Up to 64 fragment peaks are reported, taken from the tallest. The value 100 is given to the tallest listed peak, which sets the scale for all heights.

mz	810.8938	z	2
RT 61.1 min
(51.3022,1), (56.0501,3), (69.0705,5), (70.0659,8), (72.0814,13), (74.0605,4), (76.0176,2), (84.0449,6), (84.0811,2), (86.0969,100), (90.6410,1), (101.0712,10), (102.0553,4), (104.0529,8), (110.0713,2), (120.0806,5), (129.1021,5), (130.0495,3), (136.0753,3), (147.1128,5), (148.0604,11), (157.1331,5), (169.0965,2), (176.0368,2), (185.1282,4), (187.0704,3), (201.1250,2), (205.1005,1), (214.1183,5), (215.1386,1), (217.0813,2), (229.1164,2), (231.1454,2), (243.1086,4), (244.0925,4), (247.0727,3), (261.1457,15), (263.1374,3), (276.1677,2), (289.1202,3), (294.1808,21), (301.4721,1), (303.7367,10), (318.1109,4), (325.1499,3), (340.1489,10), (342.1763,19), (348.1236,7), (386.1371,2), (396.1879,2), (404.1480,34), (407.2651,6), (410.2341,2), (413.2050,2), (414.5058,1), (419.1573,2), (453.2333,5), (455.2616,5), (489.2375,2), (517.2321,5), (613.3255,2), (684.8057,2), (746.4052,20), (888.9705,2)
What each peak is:
- 72.0814: imm(V)
- 74.0605: imm(T)
- 84.0449: imm(E-H2O)
- 86.0969: imm(L/I)
- 101.0712: imm(Q)
- 102.0553: imm(E)
- 104.0529: imm(M)
- 130.0495: y(1)-H2O
- 148.0604: y(1)
- 157.1331: internal AI-CO
- 185.1282: internal AI
- 187.0704: internal DA
- 201.1250: internal LS
- 214.1183: b(2)
- 215.1386: internal TL
- 217.0813: internal SE
- 243.1086: internal NQ
- 247.0727: internal MD
- 261.1457: y(2)
- 318.1109: internal MDA
- 325.1499: b(3)-NH3
- 342.1763: b(3)
- 348.1236: internal TMD
- 419.1573: internal TMDA
- 455.2616: b(4)
- 613.3255: b(6)
Top hit: VNQIGTLSETMDAIE
Assignment confidence: likely, 80%
Other candidates: none

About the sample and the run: The biological material was derived from Fructobacillus tropaeoli. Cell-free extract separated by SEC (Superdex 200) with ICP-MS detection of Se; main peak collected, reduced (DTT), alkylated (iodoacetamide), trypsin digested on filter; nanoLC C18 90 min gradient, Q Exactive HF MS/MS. Recorded for this sample: strain: CRL 2034; material: cell-free extract; medium: MRSf; time: 24 h growth; extract: size-exclusion chromatography selenium peak fraction, trypsin digest. Digestion was done with trypsin. The instrument was Q Exactive HF, and the fragmentation method was HCD.